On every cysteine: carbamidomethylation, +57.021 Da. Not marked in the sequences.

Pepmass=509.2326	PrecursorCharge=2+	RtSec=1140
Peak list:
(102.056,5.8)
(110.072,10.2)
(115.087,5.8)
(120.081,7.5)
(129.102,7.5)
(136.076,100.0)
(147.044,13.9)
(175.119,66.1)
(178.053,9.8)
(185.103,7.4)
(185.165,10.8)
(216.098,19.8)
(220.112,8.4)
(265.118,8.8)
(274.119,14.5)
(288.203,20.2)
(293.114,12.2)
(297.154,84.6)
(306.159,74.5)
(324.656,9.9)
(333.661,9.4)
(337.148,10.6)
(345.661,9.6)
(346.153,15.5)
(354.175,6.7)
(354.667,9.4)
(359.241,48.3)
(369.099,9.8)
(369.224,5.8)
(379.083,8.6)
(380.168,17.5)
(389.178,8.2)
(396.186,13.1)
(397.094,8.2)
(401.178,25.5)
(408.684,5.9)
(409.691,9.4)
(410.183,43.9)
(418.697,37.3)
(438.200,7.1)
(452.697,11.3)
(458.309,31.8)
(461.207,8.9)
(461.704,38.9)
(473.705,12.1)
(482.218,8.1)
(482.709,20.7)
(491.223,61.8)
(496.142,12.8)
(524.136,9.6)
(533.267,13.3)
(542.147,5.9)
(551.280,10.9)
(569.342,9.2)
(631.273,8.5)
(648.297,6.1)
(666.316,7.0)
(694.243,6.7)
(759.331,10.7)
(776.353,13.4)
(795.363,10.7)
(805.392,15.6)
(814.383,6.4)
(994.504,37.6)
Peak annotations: 175.119: y1 +R; 288.203: y2 +L; 359.241: y3 +A; 458.309: y4 +V; 306.159: y5^2 +E[Cation:Al]; 293.114: b2 +YE; 297.154: y5-H2O^2; 354.175: y6-H2O^2; 354.667: y6-NH3^2; 418.697: y7-H2O^2; 542.147: b4-H2O; 265.118: a2; 379.083: internal ENE[Cation:Al]-H2O; 397.094: internal ENE[Cation:Al]; 102.056: immonium E; 136.076: immonium Y
Leading candidate: YENEVALR + an aluminium ion in place of three protons (+23.958 Da) (site open)
ID confidence: probable, 90%
From protein: Keratin, type I cytoskeletal 10 (KRT10, P13645)
Position in protein: 238-245
Organism: Homo sapiens
Measured neutral mass: 1016.451 Da

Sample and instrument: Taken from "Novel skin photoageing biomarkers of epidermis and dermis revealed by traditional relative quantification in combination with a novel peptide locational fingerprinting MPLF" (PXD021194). Organism: Homo sapiens. Sample conditions: material: skin epidermis. The proteins were cleaved with trypsin. Instrument and fragmentation method: Q Exactive, HCD.